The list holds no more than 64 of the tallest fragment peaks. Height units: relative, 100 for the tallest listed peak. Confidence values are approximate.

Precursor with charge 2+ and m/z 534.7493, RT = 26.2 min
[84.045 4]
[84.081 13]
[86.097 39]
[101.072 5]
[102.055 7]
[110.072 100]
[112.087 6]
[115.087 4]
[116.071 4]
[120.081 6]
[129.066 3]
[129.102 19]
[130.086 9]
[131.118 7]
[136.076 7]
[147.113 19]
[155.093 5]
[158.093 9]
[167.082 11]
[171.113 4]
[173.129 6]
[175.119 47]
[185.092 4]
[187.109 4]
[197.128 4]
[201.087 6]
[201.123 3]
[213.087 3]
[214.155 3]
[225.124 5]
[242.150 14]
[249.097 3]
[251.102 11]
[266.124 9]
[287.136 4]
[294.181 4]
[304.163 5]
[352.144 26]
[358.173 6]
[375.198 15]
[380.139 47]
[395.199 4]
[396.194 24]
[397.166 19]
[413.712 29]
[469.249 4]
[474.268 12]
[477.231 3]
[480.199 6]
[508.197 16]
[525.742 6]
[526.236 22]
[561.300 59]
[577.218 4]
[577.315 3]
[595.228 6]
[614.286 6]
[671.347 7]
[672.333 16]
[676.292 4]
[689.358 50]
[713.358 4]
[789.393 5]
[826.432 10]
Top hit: [-17.0265]-QMHQSVAER
Match probability: 99%
Modified residues: cyclisation to pyroglutamate on the N-terminus
Chemical formula: C43H69N15O15S
Calculated mass: 1067.4818 Da
Precursor error: +2.1 ppm
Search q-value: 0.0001
Neutral mass: 1067.484 Da
Ion assignments:
175.119: y1
304.163: y2
375.198: y3
474.268: y4
561.300: y5
689.358: y6
413.712: y7(2+)
380.139: b3
508.197: b4
595.228: b5
158.093: y1-17
287.136: y2-17
358.173: y3-17
671.347: y6-18
672.333: y6-17
577.218: b5-18
676.292: b6-18
84.045: a1
352.144: a3
480.199: a4
525.742: prec-18(2+)
526.236: prec-17(2+)
171.113: VA internal
187.109: SV internal
201.087: AE internal
266.124: HQ internal
397.166: MHQ internal
101.072: imm. Q
102.055: imm. E
110.072: imm. H
112.087: imm. R-17

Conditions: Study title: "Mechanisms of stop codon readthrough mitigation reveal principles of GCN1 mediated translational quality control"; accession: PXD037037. Organisms in this study: Caenorhabditis elegans and Homo sapiens. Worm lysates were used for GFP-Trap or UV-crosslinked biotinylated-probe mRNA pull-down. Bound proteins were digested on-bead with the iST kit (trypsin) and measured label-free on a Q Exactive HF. The enzyme used for digestion was trypsin. The fragmentation method was HCD, and the measurements were made on Q Exactive HF.